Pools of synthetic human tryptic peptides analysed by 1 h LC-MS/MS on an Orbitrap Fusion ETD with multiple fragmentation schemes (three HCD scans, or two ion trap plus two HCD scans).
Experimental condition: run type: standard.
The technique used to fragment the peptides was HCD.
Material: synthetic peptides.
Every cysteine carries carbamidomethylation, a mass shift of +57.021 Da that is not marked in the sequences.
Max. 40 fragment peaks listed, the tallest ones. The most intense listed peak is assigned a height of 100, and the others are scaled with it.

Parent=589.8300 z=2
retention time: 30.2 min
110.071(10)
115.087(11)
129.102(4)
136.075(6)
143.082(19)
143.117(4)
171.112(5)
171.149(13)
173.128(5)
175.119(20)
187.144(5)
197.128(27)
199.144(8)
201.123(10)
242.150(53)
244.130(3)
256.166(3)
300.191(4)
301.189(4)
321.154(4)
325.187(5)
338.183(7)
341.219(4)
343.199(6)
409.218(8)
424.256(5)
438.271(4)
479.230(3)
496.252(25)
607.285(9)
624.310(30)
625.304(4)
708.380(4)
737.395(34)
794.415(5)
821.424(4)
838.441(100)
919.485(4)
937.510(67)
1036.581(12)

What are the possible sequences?
AAVVTLQSAYR [high, 99%]

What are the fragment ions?
m/z 175.119: y1 +R
m/z 338.183: y2 +Y
m/z 409.218: y3 +A
m/z 496.252: y4 +S
m/z 624.310: y5 +Q
m/z 737.395: y6 +L
m/z 838.441: y7 +T
m/z 937.510: y8 +V
m/z 1036.581: y9 +V
m/z 143.082: b2 +AA
m/z 242.150: b3 +V
m/z 341.219: b4 +V
m/z 321.154: y2-NH3
m/z 479.230: y4-NH3
m/z 607.285: y5-NH3
m/z 424.256: b5-H2O
m/z 115.087: a2
m/z 143.117: internal AV-CO
m/z 171.112: internal AV
m/z 171.149: internal VV-CO
m/z 173.128: internal VT-CO
m/z 199.144: internal VV
m/z 201.123: internal VT
m/z 300.191: internal VVT
m/z 325.187: internal TLQ-H2O
m/z 343.199: internal TLQ
m/z 136.075: imm Y

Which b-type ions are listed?
b2, b3 and b4.

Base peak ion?
The peak at m/z 838.441 comes from y7, that is, the last 7 residues (TLQSAYR), charge 1+.

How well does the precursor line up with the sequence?
The expected m/z is 589.8300, making the error -0.1 ppm.

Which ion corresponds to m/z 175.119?
Ion: y1. m/z: 175.119. Corresponds to the last residue (R), charge 1+.